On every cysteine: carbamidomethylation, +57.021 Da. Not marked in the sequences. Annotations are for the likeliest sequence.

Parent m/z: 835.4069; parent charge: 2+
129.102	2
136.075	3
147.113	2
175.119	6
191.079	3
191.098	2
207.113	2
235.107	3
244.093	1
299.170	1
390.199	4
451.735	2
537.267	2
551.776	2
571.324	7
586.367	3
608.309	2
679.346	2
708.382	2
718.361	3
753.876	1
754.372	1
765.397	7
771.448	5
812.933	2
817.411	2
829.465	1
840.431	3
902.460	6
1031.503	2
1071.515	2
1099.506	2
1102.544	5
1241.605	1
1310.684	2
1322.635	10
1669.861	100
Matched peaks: y(1) +R 175.119, y(5) 571.324, y(6) +H 708.382, y(7) +G 765.397, y(8) +H 902.460, y(8)^2+ 451.735, y(9) +E 1031.503, y(10) +A 1102.544, y(10)^2+ 551.776, y(12) +GY 1322.635, y(13)^2+ +I 718.361, y(14)^2+ +A 753.876, b(2) +YA 235.107, b(10) 1099.506, a(2) 207.113, imm. Y 136.075, y(14)^2+ iso1 754.372
Leading candidate: YAIGYAEHGHPAVER
Match confidence: very strong
Mods: none | Precursor mass error: -1.0 ppm | Bond coverage: 10 of 14 | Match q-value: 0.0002 | Protein's organism: Streptomyces rimosus | Neutral mass: 1668.799 Da

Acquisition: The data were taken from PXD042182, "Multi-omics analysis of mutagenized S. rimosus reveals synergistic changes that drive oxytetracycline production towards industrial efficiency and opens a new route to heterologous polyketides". The sample was taken from Streptomyces rimosus subsp. rimosus. Sample details: material: cells. Digested with trypsin. Spectra from Q Exactive HF. Where isotope peaks gave a fragment's charge, it was converted to its singly charged m/z.